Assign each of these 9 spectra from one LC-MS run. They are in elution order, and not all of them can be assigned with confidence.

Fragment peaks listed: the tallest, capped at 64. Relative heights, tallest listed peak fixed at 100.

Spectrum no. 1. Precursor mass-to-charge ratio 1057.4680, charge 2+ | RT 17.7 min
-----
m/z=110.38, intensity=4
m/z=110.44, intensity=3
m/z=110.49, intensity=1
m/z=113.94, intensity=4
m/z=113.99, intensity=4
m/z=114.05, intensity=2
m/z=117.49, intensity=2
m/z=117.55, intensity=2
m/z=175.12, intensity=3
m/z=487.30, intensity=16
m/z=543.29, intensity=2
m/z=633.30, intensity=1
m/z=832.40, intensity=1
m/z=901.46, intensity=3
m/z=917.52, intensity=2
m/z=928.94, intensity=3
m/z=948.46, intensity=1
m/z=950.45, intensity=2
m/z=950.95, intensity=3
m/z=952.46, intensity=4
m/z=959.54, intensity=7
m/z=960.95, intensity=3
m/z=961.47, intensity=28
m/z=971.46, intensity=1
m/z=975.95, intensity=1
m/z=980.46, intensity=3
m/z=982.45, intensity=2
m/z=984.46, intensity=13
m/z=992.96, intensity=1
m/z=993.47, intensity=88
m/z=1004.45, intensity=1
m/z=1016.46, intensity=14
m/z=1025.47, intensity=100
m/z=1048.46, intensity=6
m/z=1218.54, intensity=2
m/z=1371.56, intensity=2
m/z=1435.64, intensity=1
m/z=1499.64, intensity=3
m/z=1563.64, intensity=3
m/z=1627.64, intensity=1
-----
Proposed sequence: EREM[+15.9949]VATQQEM[+31.9898]MDAQLR (20%) / EREM[+15.9949]VATQQEMM[+31.9898]DAQLR (15%) / other (65%)
These differ only in where the modification sits.
Ion assignments, assuming the first:
175.12  y1
487.30  y4
960.95  y16-64^2
992.96  y16^2
1025.47  parent-64^2
1048.46  parent-18^2
1218.54  b10
1435.64  y12-18
1563.64  b13-64
1627.64  b13

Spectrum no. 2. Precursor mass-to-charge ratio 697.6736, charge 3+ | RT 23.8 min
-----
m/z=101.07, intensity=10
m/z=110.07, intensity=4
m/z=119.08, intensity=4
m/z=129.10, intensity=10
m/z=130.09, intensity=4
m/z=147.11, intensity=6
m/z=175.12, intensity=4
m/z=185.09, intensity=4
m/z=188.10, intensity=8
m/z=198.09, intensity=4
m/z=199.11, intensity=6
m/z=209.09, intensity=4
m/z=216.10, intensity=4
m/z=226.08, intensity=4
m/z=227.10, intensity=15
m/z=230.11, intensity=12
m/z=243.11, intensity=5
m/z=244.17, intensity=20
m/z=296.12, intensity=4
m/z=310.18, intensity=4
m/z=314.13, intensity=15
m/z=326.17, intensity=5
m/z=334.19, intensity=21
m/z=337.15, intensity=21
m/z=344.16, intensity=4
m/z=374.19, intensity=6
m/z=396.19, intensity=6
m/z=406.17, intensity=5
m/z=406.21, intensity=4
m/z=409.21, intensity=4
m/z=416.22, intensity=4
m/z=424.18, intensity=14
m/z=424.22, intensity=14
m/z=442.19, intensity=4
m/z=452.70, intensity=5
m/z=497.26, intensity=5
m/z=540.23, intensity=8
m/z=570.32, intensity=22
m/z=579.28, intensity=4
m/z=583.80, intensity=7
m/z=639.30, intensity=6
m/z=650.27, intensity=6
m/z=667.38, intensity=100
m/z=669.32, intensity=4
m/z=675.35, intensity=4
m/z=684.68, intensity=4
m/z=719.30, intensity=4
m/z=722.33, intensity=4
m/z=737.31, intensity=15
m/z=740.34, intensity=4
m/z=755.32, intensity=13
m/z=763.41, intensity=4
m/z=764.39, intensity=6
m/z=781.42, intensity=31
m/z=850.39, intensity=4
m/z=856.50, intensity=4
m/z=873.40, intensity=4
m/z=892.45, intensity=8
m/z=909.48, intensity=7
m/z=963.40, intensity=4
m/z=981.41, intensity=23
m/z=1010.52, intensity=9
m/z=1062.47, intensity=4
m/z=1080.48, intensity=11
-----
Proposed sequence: EPQSPESPEVTQNPPTQPK picked at isotope +1 (99%)
Intensity explained: 83% | Backbone bonds with an ion: 11 of 18 | Species: Homo sapiens | Stretches of unproven order: E1-P2, Q3-S4, P5-S7, P8-E9, P15-Q17
Ion assignments:
101.07  imm Q
129.10  y1-18
130.09  y1-17
147.11  y1
185.09  internal-SP
188.10  internal-QS-28
198.09  internal-QS-18
199.11  a2
209.09  b2-18
216.10  internal-QS
227.10  b2
230.11  internal-TQ
243.11  internal-QN
244.17  y2
296.12  internal-SPE-18
314.13  internal-SPE
326.17  internal-PEV
334.19  y6^2
337.15  b3-18
344.16  internal-TQN
424.18  b4-18
424.22  internal-PPTQ
442.19  b4
497.26  y9-17^2
540.23  internal-PESPE
570.32  y5
639.30  internal-PESPEV
667.38  y6
669.32  internal-PEVTQN
737.31  b7-18
755.32  b7
763.41  y7-18
764.39  y7-17
781.42  y7
892.45  y8-17
909.48  y8
963.40  b9-18
981.41  b9
1010.52  y9
1062.47  b10-18
1080.48  b10

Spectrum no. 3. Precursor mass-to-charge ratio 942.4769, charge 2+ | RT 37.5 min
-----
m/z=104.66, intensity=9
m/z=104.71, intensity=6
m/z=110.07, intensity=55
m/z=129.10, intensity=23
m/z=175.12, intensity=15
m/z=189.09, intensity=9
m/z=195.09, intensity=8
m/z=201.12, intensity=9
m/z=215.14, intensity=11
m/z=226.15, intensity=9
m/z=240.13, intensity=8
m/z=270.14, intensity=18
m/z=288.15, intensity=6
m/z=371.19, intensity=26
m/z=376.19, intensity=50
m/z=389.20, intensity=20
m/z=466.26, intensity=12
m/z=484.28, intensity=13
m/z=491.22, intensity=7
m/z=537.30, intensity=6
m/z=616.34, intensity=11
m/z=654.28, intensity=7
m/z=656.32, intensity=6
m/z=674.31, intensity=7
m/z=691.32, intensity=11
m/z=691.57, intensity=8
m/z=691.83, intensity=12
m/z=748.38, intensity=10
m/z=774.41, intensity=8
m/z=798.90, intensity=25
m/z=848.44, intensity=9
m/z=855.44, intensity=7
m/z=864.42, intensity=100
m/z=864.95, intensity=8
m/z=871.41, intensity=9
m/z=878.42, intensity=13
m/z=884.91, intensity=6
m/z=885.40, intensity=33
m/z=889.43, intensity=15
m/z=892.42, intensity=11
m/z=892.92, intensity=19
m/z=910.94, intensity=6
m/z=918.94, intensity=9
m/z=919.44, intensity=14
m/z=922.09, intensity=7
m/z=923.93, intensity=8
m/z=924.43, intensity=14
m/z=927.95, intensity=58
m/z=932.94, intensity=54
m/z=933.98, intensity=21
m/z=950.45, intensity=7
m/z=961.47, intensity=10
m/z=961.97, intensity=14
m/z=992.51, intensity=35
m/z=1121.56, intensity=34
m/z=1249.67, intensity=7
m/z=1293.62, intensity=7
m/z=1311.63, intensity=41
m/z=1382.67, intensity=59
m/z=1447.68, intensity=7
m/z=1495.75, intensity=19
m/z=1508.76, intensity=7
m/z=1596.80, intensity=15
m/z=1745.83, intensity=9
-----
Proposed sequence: STVTLAW[+3.9949]EKPLYDGGSR (90%)
Intensity explained: 52% | Backbone bonds with an ion: 12 of 16 | Species: Homo sapiens | Stretches of unproven order: S1-T2, P10-L11, G14-S16
Ion assignments:
175.12  y1
189.09  b2
201.12  internal-TV
215.14  internal-TL
226.15  internal-KP
270.14  b3-18
288.15  b3
371.19  b4-18
376.19  y4
389.20  b4
484.28  b5-18
491.22  y5
654.28  y6
656.32  y11^2
691.83  y12^2
748.38  y13^2
798.90  y14^2
848.44  y15^2
864.42  y8
992.51  y9
1121.56  y10
1293.62  y11-18
1311.63  y11
1382.67  y12
1495.75  y13
1508.76  b13
1596.80  y14

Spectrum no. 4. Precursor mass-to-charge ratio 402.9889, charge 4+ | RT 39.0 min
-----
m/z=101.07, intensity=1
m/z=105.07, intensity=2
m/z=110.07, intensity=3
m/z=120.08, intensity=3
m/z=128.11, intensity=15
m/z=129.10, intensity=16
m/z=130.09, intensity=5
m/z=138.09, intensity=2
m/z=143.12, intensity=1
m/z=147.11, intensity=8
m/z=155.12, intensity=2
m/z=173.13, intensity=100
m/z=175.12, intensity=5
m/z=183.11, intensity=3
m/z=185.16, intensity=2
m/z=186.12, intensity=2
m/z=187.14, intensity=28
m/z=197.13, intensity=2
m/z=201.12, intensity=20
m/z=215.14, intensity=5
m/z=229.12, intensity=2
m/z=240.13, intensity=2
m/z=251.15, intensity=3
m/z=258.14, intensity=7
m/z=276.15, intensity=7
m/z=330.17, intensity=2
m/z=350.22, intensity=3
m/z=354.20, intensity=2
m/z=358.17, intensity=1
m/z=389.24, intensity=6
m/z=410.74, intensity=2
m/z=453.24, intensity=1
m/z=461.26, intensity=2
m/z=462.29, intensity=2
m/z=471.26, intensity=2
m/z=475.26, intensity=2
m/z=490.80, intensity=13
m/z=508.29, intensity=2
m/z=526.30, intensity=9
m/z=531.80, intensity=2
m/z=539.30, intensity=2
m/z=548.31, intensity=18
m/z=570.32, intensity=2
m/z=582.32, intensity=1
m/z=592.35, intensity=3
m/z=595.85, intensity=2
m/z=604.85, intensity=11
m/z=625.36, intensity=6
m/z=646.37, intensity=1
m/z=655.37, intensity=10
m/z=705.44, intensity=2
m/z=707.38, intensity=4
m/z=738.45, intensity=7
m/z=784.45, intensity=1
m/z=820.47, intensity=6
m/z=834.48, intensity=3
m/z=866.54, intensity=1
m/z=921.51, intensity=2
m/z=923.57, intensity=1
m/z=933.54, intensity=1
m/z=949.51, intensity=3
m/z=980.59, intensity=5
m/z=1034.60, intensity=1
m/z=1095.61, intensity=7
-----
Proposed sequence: SIVTLDGGKLVHLQ[+0.9840]K (99%)
Intensity explained: 80% | Backbone bonds with an ion: 13 of 14 | Species: Homo sapiens | Stretches of unproven order: S1-I2
Ion assignments:
110.07  imm H
129.10  y1-18
130.09  y1-17
147.11  y1
173.13  a2
183.11  b2-18
186.12  internal-GK
187.14  internal-TL-28
197.13  internal-TL-18
201.12  b2
215.14  internal-TL
229.12  internal-LD
251.15  internal-HL
258.14  y2-18
276.15  y2
330.17  internal-TLD
350.22  internal-LVH
358.17  internal-DGGK
389.24  y3
462.29  y8^2
490.80  y9^2
508.29  y4-18
526.30  y4
539.30  y10-18^2
548.31  y10^2
595.85  y11-18^2
604.85  y11^2
625.36  y5
646.37  y12-18^2
655.37  y12^2
738.45  y6
866.54  y7
923.57  y8
980.59  y9
1095.61  y10

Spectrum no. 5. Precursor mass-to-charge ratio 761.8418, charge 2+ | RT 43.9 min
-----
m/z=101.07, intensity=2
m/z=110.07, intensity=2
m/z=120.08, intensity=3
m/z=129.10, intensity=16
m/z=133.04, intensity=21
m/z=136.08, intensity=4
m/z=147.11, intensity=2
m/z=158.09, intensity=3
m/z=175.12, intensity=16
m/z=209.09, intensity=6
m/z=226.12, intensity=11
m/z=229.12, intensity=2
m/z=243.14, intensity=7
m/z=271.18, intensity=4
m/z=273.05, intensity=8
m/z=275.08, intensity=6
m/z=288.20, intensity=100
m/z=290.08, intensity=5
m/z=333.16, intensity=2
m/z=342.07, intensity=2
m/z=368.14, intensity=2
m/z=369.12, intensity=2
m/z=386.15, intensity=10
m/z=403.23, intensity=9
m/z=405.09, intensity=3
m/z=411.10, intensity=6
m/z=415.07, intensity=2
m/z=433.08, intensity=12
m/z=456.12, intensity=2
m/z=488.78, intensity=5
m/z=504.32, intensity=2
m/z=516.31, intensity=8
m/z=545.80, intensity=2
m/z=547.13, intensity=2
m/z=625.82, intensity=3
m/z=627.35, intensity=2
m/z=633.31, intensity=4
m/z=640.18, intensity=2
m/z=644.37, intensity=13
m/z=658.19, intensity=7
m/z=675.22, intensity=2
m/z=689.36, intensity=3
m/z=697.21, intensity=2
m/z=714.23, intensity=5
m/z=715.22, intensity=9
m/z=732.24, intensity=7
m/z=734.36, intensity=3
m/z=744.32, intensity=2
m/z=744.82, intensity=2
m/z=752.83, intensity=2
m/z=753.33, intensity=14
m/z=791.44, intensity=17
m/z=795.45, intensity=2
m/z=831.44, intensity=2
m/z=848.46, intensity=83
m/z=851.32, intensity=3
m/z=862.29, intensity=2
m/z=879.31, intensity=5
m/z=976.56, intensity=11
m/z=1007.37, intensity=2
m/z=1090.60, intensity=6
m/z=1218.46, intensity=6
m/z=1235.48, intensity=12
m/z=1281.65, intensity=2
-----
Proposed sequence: C[+39.9949]EC[+57.0215]NKGFQLDLR (75%) / other (25%)
Ion assignments:
101.07  imm Q
120.08  imm F
133.04  imm C(cam)
158.09  y1-17
175.12  y1
229.12  internal-LD
243.14  internal-NK
271.18  y2-17
273.05  b2
275.08  internal-C[+57.0215]N
288.20  y2
290.08  internal-EC[+57.0215]
333.16  internal-GFQ
403.23  y3
405.09  a3
415.07  b3-18
433.08  b3
488.78  y8^2
516.31  y4
545.80  y9^2
547.13  b4
625.82  y10^2
627.35  y5-17
644.37  y5
658.19  b5-17
675.22  b5
714.23  b6-18
715.22  b6-17
732.24  b6
752.83  parent-18^2
753.33  parent-17^2
791.44  y6
831.44  y7-17
848.46  y7
851.32  a7
862.29  b7-17
879.31  b7
976.56  y8
1007.37  b8
1090.60  y9
1218.46  b10-17
1235.48  b10

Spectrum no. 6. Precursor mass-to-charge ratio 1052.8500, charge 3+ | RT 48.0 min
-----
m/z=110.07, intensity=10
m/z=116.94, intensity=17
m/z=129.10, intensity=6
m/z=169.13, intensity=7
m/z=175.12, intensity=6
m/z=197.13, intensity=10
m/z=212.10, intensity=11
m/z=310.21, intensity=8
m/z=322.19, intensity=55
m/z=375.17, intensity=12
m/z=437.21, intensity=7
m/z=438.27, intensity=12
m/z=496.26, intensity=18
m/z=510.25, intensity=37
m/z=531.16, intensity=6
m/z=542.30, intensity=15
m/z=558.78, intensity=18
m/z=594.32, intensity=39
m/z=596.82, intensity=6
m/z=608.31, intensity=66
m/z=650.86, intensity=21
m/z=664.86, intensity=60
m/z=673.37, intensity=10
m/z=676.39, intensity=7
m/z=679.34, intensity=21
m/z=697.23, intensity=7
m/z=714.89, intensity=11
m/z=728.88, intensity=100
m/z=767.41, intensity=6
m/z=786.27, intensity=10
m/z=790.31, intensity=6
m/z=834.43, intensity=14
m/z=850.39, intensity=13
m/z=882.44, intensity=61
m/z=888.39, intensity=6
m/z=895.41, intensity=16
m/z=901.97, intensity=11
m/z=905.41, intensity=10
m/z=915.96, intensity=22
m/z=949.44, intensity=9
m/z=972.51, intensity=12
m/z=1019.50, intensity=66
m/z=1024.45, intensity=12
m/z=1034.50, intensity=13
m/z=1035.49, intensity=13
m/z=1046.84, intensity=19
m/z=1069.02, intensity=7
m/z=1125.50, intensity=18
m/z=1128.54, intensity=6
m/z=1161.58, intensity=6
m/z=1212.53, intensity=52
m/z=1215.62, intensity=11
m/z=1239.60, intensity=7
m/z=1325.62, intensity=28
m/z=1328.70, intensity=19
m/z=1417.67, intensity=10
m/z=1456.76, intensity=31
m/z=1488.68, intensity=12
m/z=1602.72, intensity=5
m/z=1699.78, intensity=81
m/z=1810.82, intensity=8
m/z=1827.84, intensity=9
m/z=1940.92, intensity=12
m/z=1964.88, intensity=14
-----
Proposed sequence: LRSANPQDHPVIQPNYLSTETDIEDFR picked at isotope +1 (99%)
Intensity explained: 81% | Backbone bonds with an ion: 19 of 26 | Species: Homo sapiens | Stretches of unproven order: L1-N5, P6-Q7, T21-D22, I23-E24
Ion assignments:
110.07  imm H
169.13  internal-PV-28
175.12  y1
197.13  internal-PV
212.10  internal-NP
310.21  internal-PVI
322.19  y2
375.17  internal-PNY
437.21  y3
438.27  internal-PVIQ
510.25  b9^2
542.30  b5
558.78  b10^2
608.31  b11^2
664.86  b12^2
679.34  y5
728.88  b13^2
767.41  b7
834.43  b15^2
850.39  y14^2
882.44  b8
895.41  y7
905.41  y15-18^2
915.96  b16^2
972.51  b17^2
1019.50  b9
1024.45  y8
1046.84  parent-17^3
1069.02  y18^2
1125.50  y9
1128.54  y19-18^2
1212.53  y10
1215.62  b11
1325.62  y11
1328.70  b12
1417.67  b25^2
1456.76  b13
1488.68  y12
1602.72  y13
1699.78  y14
1810.82  y15-17
1827.84  y15
1940.92  y16

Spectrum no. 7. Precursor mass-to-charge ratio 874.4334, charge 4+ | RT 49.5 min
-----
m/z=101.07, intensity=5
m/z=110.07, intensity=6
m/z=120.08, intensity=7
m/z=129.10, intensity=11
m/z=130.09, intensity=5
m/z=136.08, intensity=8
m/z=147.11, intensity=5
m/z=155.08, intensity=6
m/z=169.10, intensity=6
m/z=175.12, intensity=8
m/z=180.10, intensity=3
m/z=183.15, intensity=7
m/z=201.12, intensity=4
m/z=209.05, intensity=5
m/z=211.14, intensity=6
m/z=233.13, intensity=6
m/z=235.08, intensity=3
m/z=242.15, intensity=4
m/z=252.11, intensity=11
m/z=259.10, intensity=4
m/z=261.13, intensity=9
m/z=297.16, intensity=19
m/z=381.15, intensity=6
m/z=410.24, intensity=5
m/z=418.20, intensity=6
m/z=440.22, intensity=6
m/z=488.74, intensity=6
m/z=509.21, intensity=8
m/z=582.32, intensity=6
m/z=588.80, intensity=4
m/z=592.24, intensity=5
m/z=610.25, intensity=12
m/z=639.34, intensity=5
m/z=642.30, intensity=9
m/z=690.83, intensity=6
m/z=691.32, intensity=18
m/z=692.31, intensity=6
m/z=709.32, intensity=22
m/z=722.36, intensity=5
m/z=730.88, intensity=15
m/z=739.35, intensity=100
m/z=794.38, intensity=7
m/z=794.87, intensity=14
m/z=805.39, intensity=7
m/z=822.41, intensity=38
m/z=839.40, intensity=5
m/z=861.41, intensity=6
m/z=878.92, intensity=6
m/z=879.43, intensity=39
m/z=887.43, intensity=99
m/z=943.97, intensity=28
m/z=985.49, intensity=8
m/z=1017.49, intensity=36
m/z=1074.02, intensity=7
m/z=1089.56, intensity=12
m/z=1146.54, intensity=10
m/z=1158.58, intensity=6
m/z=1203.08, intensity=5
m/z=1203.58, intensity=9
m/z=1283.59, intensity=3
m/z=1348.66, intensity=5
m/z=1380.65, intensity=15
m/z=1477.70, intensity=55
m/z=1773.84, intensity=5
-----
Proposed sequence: NHEQTVLGPLSGNLM[+15.9949]LPAQPPHEGSVEQVGGER picked at isotope +1 (99%)
Intensity explained: 91% | Backbone bonds with an ion: 21 of 32 | Species: Homo sapiens | Stretches of unproven order: N1-H2, G12-N13, P17-Q19, G24-V29, G30-E32
Ion assignments:
101.07  imm Q
110.07  imm H
155.08  internal-GP
169.10  internal-PA
175.12  y1
183.15  internal-PL-28
201.12  internal-TV
211.14  internal-PL
233.13  internal-LM[+15.9949]-28
235.08  b2-17
252.11  b2
259.10  internal-SGN
261.13  internal-LM[+15.9949]
297.16  internal-PAQ
381.15  b3
410.24  internal-LPAQ
418.20  y4
440.22  b8^2
488.74  b9^2
509.21  b4
582.32  internal-PLSGNL
588.80  b11^2
592.24  b5-18
610.25  b5
642.30  y12^2
690.83  y13^2
691.32  b6-18
709.32  b6
722.36  b14-17^2
730.88  b14^2
739.35  y14^2
794.38  y15-18^2
794.87  y15-17^2
805.39  b7-17
822.41  b7
861.41  b8-18
878.92  y17-17^2
879.43  b8
887.43  y17^2
943.97  y18^2
1017.49  y10
1074.02  y20^2
1089.56  b10
1146.54  y11
1158.58  b11-18
1203.08  y23^2
1203.58  y23^2 isotope
1283.59  y12
1380.65  y13
1477.70  y14
1773.84  y17

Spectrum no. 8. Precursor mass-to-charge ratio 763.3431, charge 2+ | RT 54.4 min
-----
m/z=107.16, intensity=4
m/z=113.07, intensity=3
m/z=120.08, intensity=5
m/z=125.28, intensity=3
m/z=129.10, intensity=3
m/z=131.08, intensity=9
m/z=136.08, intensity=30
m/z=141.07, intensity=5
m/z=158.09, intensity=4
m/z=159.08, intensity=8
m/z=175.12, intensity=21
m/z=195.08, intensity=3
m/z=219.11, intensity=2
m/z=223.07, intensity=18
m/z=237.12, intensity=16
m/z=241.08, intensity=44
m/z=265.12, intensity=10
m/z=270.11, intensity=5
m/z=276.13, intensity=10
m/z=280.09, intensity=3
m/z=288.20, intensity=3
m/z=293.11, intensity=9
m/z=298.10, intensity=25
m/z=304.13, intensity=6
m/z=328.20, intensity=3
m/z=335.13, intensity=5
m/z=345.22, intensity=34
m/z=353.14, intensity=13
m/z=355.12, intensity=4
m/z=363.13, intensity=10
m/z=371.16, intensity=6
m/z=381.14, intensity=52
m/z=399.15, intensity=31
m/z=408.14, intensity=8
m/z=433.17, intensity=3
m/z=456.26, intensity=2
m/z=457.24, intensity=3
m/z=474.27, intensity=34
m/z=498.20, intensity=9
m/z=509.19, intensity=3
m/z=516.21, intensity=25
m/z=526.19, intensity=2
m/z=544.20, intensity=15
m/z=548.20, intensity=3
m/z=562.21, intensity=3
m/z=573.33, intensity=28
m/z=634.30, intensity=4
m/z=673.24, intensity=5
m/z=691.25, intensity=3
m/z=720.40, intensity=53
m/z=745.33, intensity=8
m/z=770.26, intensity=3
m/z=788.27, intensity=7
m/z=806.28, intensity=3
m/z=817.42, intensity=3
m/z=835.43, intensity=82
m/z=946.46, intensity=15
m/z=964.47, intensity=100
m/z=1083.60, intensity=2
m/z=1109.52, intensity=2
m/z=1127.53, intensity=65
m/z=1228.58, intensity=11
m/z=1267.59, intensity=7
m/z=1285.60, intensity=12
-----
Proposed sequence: EQ[-17.0265]GTYEDFVEGLR (75%) / other (25%)
Ion assignments:
120.08  imm F
131.08  internal-GT-28
136.08  imm Y
141.07  internal-GT-18
158.09  y1-17
159.08  internal-GT
175.12  y1
223.07  b2-18
237.12  internal-TY-28
241.08  b2
265.12  internal-TY
270.11  a3
280.09  b3-18
288.20  y2
293.11  internal-YE
298.10  b3
328.20  y3-17
345.22  y3
371.16  a4
381.14  b4-18
399.15  b4
408.14  internal-YED
433.17  internal-Q[-17.0265]GTY
456.26  y4-18
457.24  y4-17
474.27  y4
509.19  internal-TYED
544.20  b5-18
562.21  b5
573.33  y5
634.30  y11-18^2
673.24  b6-18
691.25  b6
720.40  y6
788.27  b7-18
806.28  b7
817.42  y7-18
835.43  y7
946.46  y8-18
964.47  y8
1109.52  y9-18
1127.53  y9
1228.58  y10
1267.59  y11-18
1285.60  y11

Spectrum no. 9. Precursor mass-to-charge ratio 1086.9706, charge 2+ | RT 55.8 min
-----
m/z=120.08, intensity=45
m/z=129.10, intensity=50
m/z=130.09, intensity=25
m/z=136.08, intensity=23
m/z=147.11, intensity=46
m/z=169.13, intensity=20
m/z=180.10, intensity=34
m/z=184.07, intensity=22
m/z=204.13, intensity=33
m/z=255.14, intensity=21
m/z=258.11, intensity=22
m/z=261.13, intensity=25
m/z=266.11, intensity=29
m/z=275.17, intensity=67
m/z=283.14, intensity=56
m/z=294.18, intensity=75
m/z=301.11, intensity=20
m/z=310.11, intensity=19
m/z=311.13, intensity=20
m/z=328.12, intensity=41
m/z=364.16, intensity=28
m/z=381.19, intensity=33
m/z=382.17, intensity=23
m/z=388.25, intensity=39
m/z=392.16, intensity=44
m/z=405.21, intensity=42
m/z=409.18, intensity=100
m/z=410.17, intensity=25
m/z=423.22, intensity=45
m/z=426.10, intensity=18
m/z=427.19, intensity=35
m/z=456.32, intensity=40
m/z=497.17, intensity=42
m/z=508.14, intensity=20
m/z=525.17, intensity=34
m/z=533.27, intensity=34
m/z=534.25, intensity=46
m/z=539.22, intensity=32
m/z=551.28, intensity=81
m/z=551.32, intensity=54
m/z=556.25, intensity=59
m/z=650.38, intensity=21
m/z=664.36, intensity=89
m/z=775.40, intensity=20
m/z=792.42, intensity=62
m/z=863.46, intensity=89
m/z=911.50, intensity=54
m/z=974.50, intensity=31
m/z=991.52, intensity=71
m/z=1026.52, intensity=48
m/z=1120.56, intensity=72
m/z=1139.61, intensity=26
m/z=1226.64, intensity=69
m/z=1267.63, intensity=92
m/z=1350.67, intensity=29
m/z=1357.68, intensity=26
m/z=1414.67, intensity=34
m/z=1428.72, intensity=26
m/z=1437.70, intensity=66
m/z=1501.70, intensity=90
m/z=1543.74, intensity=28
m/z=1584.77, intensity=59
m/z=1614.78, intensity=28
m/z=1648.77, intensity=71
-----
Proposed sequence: GSS[+79.9663]NVFSM[+15.9949]FEQAQIQEFK (60%) / GS[+79.9663]SNVFSM[+15.9949]FEQAQIQEFK (35%)
These differ only in where the modification sits.
Species: Homo sapiens
Ion assignments, assuming the first:
120.08  imm F
129.10  y1-18
130.09  y1-17
147.11  y1
258.11  internal-EQ
294.18  y2
328.12  b4-98
405.21  y3-18
423.22  y3
426.10  b4
427.19  b5-98
497.17  a5
508.14  b5-17
525.17  b5
533.27  y4-18
534.25  y4-17
551.28  y4
664.36  y5
775.40  y6-17
792.42  y6
863.46  y7
974.50  y8-17
991.52  y8
1120.56  y9
1267.63  y10
1350.67  y11-64
1414.67  y11
1437.70  y12-64
1501.70  y12
1584.77  y13-64
1648.77  y13

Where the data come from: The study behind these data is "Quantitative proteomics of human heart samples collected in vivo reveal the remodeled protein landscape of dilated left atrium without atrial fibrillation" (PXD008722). The sample under study is from Homo sapiens. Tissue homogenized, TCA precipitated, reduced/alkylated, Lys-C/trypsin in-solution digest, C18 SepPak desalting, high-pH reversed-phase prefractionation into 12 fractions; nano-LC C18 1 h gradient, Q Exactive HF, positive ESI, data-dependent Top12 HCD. Sample conditions: material: right atrium biopsy; clinical group: mitral valve regurgitation; fraction: 11. The proteins had been digested by trypsin. Peptides were fragmented with HCD.